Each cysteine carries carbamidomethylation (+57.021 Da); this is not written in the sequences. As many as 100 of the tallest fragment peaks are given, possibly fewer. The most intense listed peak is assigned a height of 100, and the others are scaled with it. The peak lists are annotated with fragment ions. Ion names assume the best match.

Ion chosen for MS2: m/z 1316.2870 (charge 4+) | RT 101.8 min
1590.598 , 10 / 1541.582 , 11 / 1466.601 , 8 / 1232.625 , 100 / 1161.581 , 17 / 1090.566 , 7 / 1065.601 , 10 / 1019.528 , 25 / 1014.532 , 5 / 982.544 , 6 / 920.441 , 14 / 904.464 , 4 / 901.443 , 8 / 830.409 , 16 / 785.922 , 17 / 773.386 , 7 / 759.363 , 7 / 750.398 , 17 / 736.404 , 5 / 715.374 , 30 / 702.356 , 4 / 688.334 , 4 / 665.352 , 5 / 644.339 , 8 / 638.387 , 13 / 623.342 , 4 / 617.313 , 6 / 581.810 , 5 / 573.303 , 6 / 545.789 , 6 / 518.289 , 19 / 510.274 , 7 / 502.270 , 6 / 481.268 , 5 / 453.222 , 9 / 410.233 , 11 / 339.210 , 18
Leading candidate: no reliable match
Neutral mass: 5261.119 Da

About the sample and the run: The sample was sourced from Homo sapiens. The protease here was trypsin. Run on Q Exactive.